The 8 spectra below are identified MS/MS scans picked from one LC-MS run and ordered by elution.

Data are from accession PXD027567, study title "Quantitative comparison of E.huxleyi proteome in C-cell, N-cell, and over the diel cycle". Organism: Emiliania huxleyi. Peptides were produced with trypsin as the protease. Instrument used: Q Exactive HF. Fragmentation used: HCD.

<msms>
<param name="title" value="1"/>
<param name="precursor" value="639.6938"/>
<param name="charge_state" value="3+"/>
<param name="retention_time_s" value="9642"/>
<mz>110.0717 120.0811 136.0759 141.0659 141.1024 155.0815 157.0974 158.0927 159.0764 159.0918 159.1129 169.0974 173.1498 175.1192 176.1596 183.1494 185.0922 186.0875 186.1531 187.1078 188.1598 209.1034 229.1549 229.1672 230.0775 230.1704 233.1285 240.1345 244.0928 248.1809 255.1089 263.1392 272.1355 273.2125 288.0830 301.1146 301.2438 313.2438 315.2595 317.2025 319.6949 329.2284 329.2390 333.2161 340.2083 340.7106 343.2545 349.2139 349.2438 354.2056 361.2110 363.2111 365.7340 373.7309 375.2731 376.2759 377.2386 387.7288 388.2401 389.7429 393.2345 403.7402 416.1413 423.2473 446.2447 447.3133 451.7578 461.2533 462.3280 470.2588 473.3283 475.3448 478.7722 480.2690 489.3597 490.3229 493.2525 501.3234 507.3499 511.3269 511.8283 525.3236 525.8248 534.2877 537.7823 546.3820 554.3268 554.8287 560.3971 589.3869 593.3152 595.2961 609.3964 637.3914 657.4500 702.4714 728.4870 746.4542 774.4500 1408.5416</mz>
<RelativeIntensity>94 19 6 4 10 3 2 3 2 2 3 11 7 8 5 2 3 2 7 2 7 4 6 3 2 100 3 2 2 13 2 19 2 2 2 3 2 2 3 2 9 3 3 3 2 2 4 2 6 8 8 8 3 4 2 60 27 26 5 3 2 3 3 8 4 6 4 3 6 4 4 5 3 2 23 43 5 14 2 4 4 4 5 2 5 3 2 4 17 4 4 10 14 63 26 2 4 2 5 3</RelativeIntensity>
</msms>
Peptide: (+229.16)-FLFHAGGDDAPALK(+229.16) [99%]
Bonds covered: 13 of 13 | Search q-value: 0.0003 | Neutral mass: 1916.060 Da
Annotated peaks: {"376.2759": "y1 +K(+229.16)", "489.3597": "y2 +L", "560.3971": "y3 +A", "657.4500": "y4 +P", "329.2284": "y4++", "728.4870": "y5 +A", "377.2386": "b1 +(+229.16)-F", "490.3229": "b2 +L", "637.3914": "b3 +F", "774.4500": "b4 +H", "387.7288": "b4++", "423.2473": "b5++ +A", "451.7578": "b6++ +G", "480.2690": "b7++ +G", "537.7823": "b8++ +D", "595.2961": "b9++ +D", "349.2438": "a1", "462.3280": "a2", "609.3964": "a3", "746.4542": "a4", "141.1024": "internal AP-CO", "169.0974": "internal AP", "186.0875": "internal AGG", "209.1034": "internal HA", "230.0775": "internal GGD", "240.1345": "internal APA", "288.0830": "internal GDD", "301.1146": "internal AGGD", "110.0717": "imm H", "120.0811": "imm F", "230.1704": "intact tag"}

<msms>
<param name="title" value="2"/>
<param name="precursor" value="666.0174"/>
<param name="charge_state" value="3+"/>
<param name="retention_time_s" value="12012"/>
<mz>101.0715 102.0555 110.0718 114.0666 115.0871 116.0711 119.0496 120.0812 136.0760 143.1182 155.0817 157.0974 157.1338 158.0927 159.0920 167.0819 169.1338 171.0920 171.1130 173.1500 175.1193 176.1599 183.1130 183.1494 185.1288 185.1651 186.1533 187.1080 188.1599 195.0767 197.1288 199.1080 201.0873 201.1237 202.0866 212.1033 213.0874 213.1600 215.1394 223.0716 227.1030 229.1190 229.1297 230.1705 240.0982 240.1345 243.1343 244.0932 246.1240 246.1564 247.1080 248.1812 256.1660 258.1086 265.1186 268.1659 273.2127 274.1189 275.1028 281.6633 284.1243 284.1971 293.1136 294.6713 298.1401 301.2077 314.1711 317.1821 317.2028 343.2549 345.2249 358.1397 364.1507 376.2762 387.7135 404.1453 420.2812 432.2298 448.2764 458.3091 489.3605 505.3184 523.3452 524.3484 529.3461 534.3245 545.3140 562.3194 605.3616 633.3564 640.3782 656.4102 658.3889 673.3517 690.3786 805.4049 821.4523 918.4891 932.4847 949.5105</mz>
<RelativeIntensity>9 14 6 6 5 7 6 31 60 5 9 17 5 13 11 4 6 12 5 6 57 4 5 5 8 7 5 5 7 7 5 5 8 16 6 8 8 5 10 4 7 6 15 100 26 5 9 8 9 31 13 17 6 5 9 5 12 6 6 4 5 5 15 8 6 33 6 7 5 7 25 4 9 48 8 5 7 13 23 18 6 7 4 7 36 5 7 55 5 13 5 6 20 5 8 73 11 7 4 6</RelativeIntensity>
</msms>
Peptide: (+229.16)-AFNAGDIEQYEALVAR [99%]
Bonds covered: 15 of 15 | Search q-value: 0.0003 | Neutral mass: 1995.030 Da
Annotated peaks: {"175.1193": "y1 +R", "246.1564": "y2 +A", "345.2249": "y3 +V", "458.3091": "y4 +L", "529.3461": "y5 +A", "658.3889": "y6 +E", "821.4523": "y7 +Y", "949.5105": "y8 +Q", "301.2077": "b1 +(+229.16)-A", "448.2764": "b2 +F", "562.3194": "b3 +N", "633.3564": "b4 +A", "690.3786": "b5 +G", "805.4049": "b6 +D", "918.4891": "b7 +I", "158.0927": "y1-NH3", "229.1297": "y2-NH3", "640.3782": "y6-H2O", "932.4847": "y8-NH3", "673.3517": "b5-NH3", "273.2127": "a1", "420.2812": "a2", "534.3245": "a3", "605.3616": "a4", "143.1182": "internal VA-CO", "157.1338": "internal AL-CO", "171.1130": "internal VA", "185.1288": "internal AL", "185.1651": "internal LV-CO", "201.0873": "internal EA", "201.1237": "internal DI-CO", "213.1600": "internal LV", "215.1394": "internal IE-CO", "229.1190": "internal DI", "240.0982": "internal EQ-H2O", "243.1343": "internal IE", "244.0932": "internal AGD", "258.1086": "internal EQ", "265.1186": "internal YE-CO", "275.1028": "internal YE-H2O", "284.1971": "internal ALV", "293.1136": "internal YE", "314.1711": "internal EAL", "364.1507": "internal YEA", "101.0715": "imm Q", "102.0555": "imm E", "120.0812": "imm F", "136.0760": "imm Y", "230.1705": "intact tag"}

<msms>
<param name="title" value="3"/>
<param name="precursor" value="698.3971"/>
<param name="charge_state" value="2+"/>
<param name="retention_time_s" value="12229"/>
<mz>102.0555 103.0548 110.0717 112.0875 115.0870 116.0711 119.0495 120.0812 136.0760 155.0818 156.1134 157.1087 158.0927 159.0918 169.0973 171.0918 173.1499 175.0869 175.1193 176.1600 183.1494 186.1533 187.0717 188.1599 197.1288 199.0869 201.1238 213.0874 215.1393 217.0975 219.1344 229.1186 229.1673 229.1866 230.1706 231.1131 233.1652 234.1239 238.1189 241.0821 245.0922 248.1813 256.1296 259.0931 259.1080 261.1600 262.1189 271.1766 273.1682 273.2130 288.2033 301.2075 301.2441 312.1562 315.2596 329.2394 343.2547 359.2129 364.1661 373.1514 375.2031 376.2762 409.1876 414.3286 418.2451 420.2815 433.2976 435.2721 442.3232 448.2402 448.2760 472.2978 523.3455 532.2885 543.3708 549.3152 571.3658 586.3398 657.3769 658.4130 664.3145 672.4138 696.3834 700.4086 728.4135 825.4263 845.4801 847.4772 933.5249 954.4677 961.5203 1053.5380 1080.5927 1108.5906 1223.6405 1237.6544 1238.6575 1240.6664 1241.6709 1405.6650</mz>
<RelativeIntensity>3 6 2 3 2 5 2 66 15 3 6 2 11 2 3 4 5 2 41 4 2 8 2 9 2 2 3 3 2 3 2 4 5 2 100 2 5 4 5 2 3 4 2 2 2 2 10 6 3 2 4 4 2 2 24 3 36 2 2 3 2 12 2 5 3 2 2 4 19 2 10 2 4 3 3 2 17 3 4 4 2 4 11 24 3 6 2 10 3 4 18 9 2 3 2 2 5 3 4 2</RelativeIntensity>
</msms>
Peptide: (+229.16)-LVEEFNFLR [99%]
Bonds covered: 8 of 8 | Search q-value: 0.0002 | Neutral mass: 1394.780 Da
Annotated peaks: {"175.1193": "y1 +R", "288.2033": "y2 +L", "435.2721": "y3 +F", "549.3152": "y4 +N", "696.3834": "y5 +F", "825.4263": "y6 +E", "954.4677": "y7 +E", "1053.5380": "y8 +V", "343.2547": "b1 +(+229.16)-L", "442.3232": "b2 +V", "571.3658": "b3 +E", "700.4086": "b4 +E", "847.4772": "b5 +F", "961.5203": "b6 +N", "1108.5906": "b7 +F", "157.1087": "y1-H2O", "158.0927": "y1-NH3", "271.1766": "y2-NH3", "418.2451": "y3-NH3", "532.2885": "y4-NH3", "315.2596": "a1", "414.3286": "a2", "543.3708": "a3", "672.4138": "a4", "933.5249": "a6", "1080.5927": "a7", "201.1238": "internal VE-CO", "229.1186": "internal VE", "233.1652": "internal FL-CO", "234.1239": "internal FN-CO", "241.0821": "internal EE-H2O", "259.0931": "internal EE", "261.1600": "internal FL", "262.1189": "internal FN", "375.2031": "internal NFL", "409.1876": "internal FNF", "102.0555": "imm E", "112.0875": "imm R-NH3", "120.0812": "imm F", "230.1706": "intact tag"}

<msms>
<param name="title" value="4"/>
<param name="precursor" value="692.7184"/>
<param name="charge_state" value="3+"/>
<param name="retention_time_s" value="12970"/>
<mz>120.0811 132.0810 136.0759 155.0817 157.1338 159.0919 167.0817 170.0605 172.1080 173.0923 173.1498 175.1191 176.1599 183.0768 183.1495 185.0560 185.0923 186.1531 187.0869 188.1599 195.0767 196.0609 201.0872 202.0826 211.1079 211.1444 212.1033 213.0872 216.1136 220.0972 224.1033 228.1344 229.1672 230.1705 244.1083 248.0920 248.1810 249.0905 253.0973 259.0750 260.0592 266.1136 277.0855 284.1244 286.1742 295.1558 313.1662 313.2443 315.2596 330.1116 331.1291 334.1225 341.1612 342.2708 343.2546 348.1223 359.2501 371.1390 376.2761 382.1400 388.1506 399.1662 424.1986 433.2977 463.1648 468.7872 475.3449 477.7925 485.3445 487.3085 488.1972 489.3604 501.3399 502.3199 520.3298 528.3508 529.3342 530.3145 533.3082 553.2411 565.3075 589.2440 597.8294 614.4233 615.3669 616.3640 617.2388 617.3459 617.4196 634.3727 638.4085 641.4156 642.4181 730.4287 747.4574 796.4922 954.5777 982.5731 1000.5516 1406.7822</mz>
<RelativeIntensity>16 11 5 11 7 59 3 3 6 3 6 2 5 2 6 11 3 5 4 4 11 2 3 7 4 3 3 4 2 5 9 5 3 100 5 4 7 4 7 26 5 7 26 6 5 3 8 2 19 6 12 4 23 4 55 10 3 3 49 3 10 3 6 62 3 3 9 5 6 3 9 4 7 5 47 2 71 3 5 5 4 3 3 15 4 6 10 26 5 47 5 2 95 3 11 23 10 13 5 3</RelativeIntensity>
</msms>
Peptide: (+229.16)-IWLPGWM(+15.99)EAINSGK(+229.16) [99%]
Bonds covered: 10 of 13 | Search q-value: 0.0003 | Neutral mass: 2075.133 Da
Annotated peaks: {"376.2761": "y1 +K(+229.16)", "433.2977": "y2 +G", "520.3298": "y3 +S", "634.3727": "y4 +N", "747.4574": "y5 +I", "343.2546": "b1 +(+229.16)-I", "529.3342": "b2 +W", "642.4181": "b3 +L", "796.4922": "b5 +PG", "982.5731": "b6 +W", "359.2501": "y1-NH3", "502.3199": "y3-H2O", "616.3640": "y4-H2O", "617.3459": "y4-NH3", "730.4287": "y5-NH3", "315.2596": "a1", "501.3399": "a2", "614.4233": "a3", "954.5777": "a6", "155.0817": "internal PG", "173.0923": "internal EA-CO", "183.0768": "internal EA-H2O", "183.1495": "internal LP-CO", "201.0872": "internal EA", "202.0826": "internal NS", "211.1444": "internal LP", "216.1136": "internal GW-CO", "228.1344": "internal IN", "244.1083": "internal GW", "249.0905": "internal M(+15.99)E-CO", "259.0750": "internal M(+15.99)E-H2O", "277.0855": "internal M(+15.99)E", "330.1116": "internal M(+15.99)EA-H2O", "334.1225": "internal WM(+15.99)", "341.1612": "internal PGW", "348.1223": "internal M(+15.99)EA", "463.1648": "internal WM(+15.99)E", "488.1972": "internal PGWM(+15.99)", "617.2388": "internal PGWM(+15.99)E", "159.0919": "imm W", "230.1705": "intact tag"}

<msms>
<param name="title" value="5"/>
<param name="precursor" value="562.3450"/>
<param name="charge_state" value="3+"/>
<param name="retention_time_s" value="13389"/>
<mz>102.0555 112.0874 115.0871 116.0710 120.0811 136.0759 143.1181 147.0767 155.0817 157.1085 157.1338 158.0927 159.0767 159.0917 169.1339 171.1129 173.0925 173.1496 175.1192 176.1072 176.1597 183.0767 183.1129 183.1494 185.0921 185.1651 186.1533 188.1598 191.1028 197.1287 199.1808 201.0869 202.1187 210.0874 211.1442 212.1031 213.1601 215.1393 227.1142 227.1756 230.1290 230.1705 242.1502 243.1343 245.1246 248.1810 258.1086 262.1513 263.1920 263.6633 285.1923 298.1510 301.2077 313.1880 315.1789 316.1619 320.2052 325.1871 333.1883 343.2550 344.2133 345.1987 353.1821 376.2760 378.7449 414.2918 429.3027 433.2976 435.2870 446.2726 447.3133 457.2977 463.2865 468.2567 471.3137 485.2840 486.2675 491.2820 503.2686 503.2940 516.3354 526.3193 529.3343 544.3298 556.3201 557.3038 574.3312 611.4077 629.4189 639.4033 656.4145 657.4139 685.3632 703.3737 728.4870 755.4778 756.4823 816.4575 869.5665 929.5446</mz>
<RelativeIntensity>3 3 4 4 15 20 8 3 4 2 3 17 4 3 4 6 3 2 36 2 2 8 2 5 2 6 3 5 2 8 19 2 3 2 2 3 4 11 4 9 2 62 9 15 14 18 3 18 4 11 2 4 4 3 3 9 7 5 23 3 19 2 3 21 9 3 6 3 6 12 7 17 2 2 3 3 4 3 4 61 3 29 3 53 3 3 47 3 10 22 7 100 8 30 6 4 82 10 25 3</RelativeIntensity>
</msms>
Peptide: (+229.16)-NLSLVLLEAGLASR [99%]
Bonds covered: 13 of 13 | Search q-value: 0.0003 | Neutral mass: 1684.013 Da
Annotated peaks: {"175.1192": "y1 +R", "262.1513": "y2 +S", "333.1883": "y3 +A", "446.2726": "y4 +L", "503.2940": "y5 +G", "574.3312": "y6 +A", "703.3737": "y7 +E", "816.4575": "y8 +L", "929.5446": "y9 +L", "344.2133": "b1 +(+229.16)-N", "457.2977": "b2 +L", "544.3298": "b3 +S", "657.4139": "b4 +L", "756.4823": "b5 +V", "869.5665": "b6 +L", "157.1085": "y1-H2O", "158.0927": "y1-NH3", "245.1246": "y2-NH3", "315.1789": "y3-H2O", "316.1619": "y3-NH3", "485.2840": "y5-H2O", "486.2675": "y5-NH3", "556.3201": "y6-H2O", "557.3038": "y6-NH3", "685.3632": "y7-H2O", "526.3193": "b3-H2O", "639.4033": "b4-H2O", "429.3027": "a2", "516.3354": "a3", "629.4189": "a4", "728.4870": "a5", "143.1181": "internal GL-CO", "159.0767": "internal AS", "171.1129": "internal GL", "173.0925": "internal EA-CO", "183.0767": "internal EA-H2O", "185.1651": "internal LV-CO", "199.1808": "internal LL-CO", "201.0869": "internal EA", "213.1601": "internal LV", "215.1393": "internal LE-CO", "227.1756": "internal LL", "242.1502": "internal AGL", "243.1343": "internal LE", "258.1086": "internal EAG", "313.1880": "internal AGLA", "102.0555": "imm E", "112.0874": "imm R-NH3", "230.1705": "intact tag"}

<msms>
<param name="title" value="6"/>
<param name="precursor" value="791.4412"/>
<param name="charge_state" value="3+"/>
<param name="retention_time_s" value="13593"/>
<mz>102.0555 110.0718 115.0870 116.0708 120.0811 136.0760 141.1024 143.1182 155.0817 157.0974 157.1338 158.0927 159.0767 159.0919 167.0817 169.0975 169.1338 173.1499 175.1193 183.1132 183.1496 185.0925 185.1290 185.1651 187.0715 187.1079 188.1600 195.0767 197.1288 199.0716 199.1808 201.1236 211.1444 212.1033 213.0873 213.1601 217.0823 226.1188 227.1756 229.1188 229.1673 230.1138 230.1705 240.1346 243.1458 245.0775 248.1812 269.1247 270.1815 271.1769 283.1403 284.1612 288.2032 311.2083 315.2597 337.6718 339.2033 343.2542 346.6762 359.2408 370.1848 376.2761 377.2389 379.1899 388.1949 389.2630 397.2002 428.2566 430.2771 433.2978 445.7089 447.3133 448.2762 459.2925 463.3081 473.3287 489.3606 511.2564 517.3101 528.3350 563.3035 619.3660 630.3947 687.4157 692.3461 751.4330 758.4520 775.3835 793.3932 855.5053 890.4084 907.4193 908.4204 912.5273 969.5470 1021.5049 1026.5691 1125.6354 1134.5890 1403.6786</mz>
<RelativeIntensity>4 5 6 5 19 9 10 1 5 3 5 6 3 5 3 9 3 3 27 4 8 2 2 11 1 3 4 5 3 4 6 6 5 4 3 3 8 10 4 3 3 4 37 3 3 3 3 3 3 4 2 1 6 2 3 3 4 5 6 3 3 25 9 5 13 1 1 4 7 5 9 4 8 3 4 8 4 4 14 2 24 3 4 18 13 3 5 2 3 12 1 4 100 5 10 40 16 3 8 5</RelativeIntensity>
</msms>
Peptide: (+229.16)-FADETDLLIVGGGPAGLSAAIR [99%]
Bonds covered: 21 of 21 | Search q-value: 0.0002 | Neutral mass: 2371.302 Da
Annotated peaks: {"175.1193": "y1 +R", "288.2032": "y2 +I", "359.2408": "y3 +A", "430.2771": "y4 +A", "517.3101": "y5 +S", "630.3947": "y6 +L", "687.4157": "y7 +G", "758.4520": "y8 +A", "855.5053": "y9 +P", "428.2566": "y9++", "912.5273": "y10 +G", "969.5470": "y11 +G", "1026.5691": "y12 +G", "1125.6354": "y13 +V", "377.2389": "b1 +(+229.16)-F", "448.2762": "b2 +A", "563.3035": "b3 +D", "692.3461": "b4 +E", "793.3932": "b5 +T", "908.4204": "b6 +D", "1021.5049": "b7 +L", "1134.5890": "b8 +L", "158.0927": "y1-NH3", "271.1769": "y2-NH3", "775.3835": "b5-H2O", "890.4084": "b6-H2O", "141.1024": "internal PA-CO", "155.0817": "internal GP", "157.0974": "internal VG", "157.1338": "internal AI-CO", "159.0767": "internal SA", "169.0975": "internal PA", "183.1132": "internal LS-H2O", "185.1290": "internal AI", "185.1651": "internal IV-CO", "187.0715": "internal AD", "199.0716": "internal TD-H2O", "199.1808": "internal LL-CO", "201.1236": "internal LS", "212.1033": "internal GGP", "213.1601": "internal IV", "217.0823": "internal TD", "226.1188": "internal GPA", "227.1756": "internal LL", "229.1188": "internal DL", "230.1138": "internal SAA", "245.0775": "internal DE", "269.1247": "internal GGGP", "270.1815": "internal IVG", "283.1403": "internal GGPA", "339.2033": "internal PAGL", "102.0555": "imm E", "120.0811": "imm F", "230.1705": "intact tag"}

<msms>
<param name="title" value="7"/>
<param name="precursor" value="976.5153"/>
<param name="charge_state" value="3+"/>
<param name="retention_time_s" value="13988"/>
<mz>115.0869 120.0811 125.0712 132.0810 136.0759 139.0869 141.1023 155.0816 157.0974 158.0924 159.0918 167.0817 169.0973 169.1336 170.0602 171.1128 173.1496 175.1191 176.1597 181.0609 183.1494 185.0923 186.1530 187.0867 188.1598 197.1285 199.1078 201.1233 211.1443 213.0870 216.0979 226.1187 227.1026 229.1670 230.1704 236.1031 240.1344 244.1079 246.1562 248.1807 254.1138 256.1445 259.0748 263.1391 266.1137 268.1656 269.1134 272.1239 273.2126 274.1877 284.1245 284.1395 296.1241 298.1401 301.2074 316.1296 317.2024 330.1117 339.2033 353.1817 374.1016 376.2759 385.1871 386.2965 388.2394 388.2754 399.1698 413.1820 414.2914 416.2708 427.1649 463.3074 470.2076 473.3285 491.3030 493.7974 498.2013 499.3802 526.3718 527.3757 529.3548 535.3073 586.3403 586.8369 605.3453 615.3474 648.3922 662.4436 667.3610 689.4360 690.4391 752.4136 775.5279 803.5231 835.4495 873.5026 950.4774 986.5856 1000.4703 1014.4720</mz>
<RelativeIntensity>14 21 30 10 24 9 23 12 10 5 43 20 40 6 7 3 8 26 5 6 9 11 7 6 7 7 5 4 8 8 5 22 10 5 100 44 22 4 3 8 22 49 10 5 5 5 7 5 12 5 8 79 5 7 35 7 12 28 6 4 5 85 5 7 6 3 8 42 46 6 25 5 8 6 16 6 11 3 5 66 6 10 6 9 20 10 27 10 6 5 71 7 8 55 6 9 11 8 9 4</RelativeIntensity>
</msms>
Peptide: (+229.16)-ALLYLPSSVPWELSQDM(+15.99)FNDK(+229.16) [99%]
Bonds covered: 10 of 20 | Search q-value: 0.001 | Neutral mass: 2926.524 Da
Annotated peaks: {"376.2759": "y1 +K(+229.16)", "491.3030": "y2 +D", "246.1562": "y2++", "605.3453": "y3 +N", "752.4136": "y4 +F", "1014.4720": "y6 +DM(+15.99)", "301.2074": "b1 +(+229.16)-A", "414.2914": "b2 +L", "527.3757": "b3 +L", "690.4391": "b4 +Y", "803.5231": "b5 +L", "835.4495": "y5-CH4SO", "950.4774": "y6-CH4SO", "273.2126": "a1", "386.2965": "a2", "499.3802": "a3", "662.4436": "a4", "775.5279": "a5", "254.1138": "internal PSS-H2O", "272.1239": "internal PSS", "413.1820": "internal PWE", "120.0811": "imm F", "136.0759": "imm Y", "159.0918": "imm W", "230.1704": "intact tag"}

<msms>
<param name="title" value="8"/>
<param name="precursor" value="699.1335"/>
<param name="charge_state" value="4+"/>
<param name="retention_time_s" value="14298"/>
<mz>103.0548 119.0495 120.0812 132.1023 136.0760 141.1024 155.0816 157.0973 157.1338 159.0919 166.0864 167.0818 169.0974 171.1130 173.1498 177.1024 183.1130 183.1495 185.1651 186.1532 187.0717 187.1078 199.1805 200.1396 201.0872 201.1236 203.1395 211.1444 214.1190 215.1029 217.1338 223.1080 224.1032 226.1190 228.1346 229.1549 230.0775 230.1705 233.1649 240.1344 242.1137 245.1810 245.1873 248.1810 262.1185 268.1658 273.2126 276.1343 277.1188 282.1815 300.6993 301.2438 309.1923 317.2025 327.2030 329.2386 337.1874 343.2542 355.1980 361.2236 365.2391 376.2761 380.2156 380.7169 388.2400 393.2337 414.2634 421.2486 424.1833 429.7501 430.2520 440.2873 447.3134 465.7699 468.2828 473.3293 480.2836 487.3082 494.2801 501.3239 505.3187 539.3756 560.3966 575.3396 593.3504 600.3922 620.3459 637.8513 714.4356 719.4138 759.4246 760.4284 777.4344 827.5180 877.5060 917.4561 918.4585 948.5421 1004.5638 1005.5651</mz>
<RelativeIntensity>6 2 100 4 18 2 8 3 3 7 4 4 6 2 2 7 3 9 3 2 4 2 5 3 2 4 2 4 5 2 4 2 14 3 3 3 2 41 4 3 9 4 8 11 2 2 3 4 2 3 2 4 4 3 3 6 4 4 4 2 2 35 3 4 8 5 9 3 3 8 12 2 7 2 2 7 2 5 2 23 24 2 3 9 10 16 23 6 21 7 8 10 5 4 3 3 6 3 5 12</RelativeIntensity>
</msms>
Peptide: (+229.16)-SALVNLADNFEGFPGSLLVDEK(+229.16) [99%]
Bonds covered: 10 of 21 | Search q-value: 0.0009 | Neutral mass: 2792.505 Da
Annotated peaks: {"376.2761": "y1 +K(+229.16)", "505.3187": "y2 +E", "620.3459": "y3 +D", "719.4138": "y4 +V", "317.2025": "b1 +(+229.16)-S", "388.2400": "b2 +A", "501.3239": "b3 +L", "600.3922": "b4 +V", "714.4356": "b5 +N", "827.5180": "b6 +L", "487.3082": "y2-H2O", "473.3293": "a3", "224.1032": "internal PGS-H2O", "242.1137": "internal PGS", "327.2030": "internal LVN", "355.1980": "internal PGSL", "440.2873": "internal LVNL", "468.2828": "internal PGSLL", "120.0812": "imm F", "230.1705": "intact tag"}